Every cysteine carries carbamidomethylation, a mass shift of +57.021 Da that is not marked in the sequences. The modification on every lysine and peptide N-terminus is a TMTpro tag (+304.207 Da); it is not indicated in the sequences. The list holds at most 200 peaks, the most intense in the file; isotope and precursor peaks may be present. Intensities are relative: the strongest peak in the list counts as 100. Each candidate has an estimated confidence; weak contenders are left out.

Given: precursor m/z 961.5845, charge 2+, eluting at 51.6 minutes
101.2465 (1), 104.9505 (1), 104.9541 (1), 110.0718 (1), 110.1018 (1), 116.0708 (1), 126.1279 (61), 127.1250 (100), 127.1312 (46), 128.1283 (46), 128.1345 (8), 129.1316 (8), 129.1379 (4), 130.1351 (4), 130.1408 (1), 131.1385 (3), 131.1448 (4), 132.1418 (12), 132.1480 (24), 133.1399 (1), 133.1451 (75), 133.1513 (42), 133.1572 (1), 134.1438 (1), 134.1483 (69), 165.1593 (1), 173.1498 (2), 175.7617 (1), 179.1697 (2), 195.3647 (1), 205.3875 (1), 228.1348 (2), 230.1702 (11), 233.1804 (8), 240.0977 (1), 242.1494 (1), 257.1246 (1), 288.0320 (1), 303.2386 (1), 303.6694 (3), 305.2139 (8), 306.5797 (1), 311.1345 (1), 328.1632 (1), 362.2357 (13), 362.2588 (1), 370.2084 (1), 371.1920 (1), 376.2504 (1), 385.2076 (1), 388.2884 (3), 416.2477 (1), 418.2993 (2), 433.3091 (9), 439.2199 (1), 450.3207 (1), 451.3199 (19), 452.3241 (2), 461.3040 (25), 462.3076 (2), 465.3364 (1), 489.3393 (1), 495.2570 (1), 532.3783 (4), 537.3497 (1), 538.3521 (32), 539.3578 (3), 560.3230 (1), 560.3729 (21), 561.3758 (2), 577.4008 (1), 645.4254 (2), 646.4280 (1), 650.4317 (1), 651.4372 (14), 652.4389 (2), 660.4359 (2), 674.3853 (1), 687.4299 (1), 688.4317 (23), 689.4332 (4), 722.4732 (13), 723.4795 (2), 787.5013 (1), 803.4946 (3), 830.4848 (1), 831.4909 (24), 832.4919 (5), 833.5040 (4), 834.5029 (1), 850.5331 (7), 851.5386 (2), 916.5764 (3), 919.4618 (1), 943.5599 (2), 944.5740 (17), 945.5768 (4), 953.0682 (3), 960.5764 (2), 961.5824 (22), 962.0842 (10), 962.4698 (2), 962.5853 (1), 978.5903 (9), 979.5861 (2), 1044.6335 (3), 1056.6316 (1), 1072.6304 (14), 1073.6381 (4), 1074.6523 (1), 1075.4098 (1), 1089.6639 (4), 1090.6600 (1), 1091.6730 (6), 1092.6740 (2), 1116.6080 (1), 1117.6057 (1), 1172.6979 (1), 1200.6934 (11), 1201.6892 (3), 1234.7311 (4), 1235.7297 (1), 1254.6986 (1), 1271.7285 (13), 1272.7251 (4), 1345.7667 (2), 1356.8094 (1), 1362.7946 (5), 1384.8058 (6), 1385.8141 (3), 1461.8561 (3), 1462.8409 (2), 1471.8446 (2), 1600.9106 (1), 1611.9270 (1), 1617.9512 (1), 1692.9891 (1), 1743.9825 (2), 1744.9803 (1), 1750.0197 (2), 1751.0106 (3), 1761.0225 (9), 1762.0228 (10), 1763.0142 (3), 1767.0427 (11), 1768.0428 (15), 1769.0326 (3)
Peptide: GVVQE[Methyl]LQQAISK, 0.90
Modifications: methylation on E5
Elemental formula: C73[13C]14H150N18[15N]4O25
Intensity explained: 86%
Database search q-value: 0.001
Precursor neutral mass: 1921.154 Da
Peak assignments:
reporter	126.1279
reporter	127.1250
reporter	127.1312
reporter	128.1283
reporter	128.1345
reporter	129.1316
reporter	129.1379
reporter	130.1351
reporter	130.1408
reporter	131.1385
reporter	131.1448
reporter	132.1418
reporter	132.1480
reporter	133.1399
reporter	133.1451
reporter	133.1513
reporter	133.1572
reporter	134.1438
reporter	134.1483
internal VQ	228.1348
internal LQ	242.1494
internal QQ	257.1246
tag ion	305.2139
internal QQA	328.1632
b1	362.2357
internal LQQ	370.2084
internal VQE[Methyl]	371.1920
internal QE[Methyl]L	385.2076
a2	433.3091
y1	451.3199
y1 M+1	452.3241
b2	461.3040
b2 M+1	462.3076
a3	532.3783
y2	538.3521
y2 M+1	539.3578
b3	560.3729
b3 M+1	561.3758
y3	651.4372
y3 M+1	652.4389
a4	660.4359
b4	688.4317
b4 M+1	689.4332
y4	722.4732
y4 M+1	723.4795
a5	803.4946
b5	831.4909
b5 M+1	832.4919
y5	850.5331
y5 M+1	851.5386
a6	916.5764
b6	944.5740
b6 M+1	945.5768
prec-NH3^2+	953.0682
prec^2+	961.5824
prec^2+ M+1	962.0842
prec^2+ M+2	962.5853
y6	978.5903
y6 M+1	979.5861
a7	1044.6335
b7	1072.6304
b7 M+1	1073.6381
y7	1091.6730
y7 M+1	1092.6740
a8	1172.6979
b8	1200.6934
b8 M+1	1201.6892
y8	1234.7311
y8 M+1	1235.7297
b9-NH3	1254.6986
b9	1271.7285
b9 M+1	1272.7251
y9-NH3	1345.7667
a10	1356.8094
y9	1362.7946
b10	1384.8058
b10 M+1	1385.8141
y10	1461.8561
b11	1471.8446

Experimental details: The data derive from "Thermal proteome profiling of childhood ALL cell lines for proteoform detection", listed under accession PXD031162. Organism(s): Homo sapiens. Sample conditions: material: cells; health: childhood B cell precursor acute lymphoblastic leukemia; extract: soluble protein after heat treatment; fraction: 56. Enzyme used for proteolysis: trypsin. MS instrument: Q Exactive HF | fragmentation: HCD.